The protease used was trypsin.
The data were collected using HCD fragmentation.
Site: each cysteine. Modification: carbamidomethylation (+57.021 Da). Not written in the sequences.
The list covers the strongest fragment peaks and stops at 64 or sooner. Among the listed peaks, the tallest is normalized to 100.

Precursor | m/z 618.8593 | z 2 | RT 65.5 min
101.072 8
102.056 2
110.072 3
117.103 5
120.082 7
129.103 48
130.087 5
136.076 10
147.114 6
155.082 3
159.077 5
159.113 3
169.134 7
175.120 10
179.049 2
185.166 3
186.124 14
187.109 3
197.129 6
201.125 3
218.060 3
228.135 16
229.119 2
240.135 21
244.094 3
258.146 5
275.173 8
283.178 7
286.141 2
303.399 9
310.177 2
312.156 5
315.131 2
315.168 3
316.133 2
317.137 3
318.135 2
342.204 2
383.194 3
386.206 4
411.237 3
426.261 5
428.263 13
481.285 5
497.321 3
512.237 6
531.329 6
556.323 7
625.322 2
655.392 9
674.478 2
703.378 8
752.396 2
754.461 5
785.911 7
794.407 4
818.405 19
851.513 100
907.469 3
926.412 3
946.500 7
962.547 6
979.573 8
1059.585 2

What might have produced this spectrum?
ASVQPVVQPGVR, probability 99%

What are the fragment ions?
101.072  imm. Q
155.082  internal PG
159.077  b2
159.113  internal SV-CO
169.134  internal PV-CO
175.120  y1
187.109  internal SV
197.129  internal PV
228.135  internal VQ
240.135  b3-H2O
258.146  b3
315.168  internal SVQ
386.206  b4
411.237  y4-NH3
426.261  y8^2
428.263  y4
556.323  y5
655.392  y6
754.461  y7
851.513  y8
946.500  b10-NH3
962.547  y9-NH3
979.573  y9

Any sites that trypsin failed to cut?
None present.

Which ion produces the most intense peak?
That's y8 at m/z 851.513, in other words the last 8 residues (PVVQPGVR), charge 1+.